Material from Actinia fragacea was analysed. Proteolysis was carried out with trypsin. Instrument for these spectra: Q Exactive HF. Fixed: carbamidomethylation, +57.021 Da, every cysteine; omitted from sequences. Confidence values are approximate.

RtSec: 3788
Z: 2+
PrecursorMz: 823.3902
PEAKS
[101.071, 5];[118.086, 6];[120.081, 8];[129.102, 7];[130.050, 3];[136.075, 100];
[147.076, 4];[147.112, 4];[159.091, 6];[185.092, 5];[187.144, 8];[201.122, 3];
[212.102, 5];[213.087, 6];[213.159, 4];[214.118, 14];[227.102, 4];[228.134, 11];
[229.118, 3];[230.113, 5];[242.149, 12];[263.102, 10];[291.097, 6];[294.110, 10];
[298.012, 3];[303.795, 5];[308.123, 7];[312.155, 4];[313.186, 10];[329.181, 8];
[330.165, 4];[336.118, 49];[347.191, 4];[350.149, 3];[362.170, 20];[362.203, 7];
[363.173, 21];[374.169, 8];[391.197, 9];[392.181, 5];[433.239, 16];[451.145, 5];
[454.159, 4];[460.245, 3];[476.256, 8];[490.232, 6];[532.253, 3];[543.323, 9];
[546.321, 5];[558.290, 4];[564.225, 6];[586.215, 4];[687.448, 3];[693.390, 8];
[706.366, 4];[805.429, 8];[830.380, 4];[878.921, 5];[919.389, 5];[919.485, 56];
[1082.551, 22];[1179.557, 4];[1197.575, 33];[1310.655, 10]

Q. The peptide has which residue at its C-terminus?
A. Lysine [K].

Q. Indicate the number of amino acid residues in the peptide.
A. Length: 14 residues.

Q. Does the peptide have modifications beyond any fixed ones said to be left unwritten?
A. No, nothing to report.

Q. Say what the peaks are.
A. 147.112 y1, 362.203 y3, 433.239 y4, 546.321 y5, 693.390 y6, 919.485 y8, 460.245 y8^2+, 1082.551 y9, 1197.575 y10, 1310.655 y11, 336.118 b3, 564.225 b5, 129.102 y1-H2O, 1179.557 y10-H2O, 308.123 a3, 201.122 int ID-CO, 227.102 int PE, 229.118 int ID, 374.169 int PEF, 392.181 int YID, 558.290 int PEFIA, 101.071 immonium Q, 120.081 immonium F, 136.075 immonium Y

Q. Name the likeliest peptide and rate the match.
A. DGYIDYPEFIASQK
Probability: 99%
Lower-ranked matches: -

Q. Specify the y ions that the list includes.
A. y1, y3, y4, y5, y6, y8, y9, y10 and y11.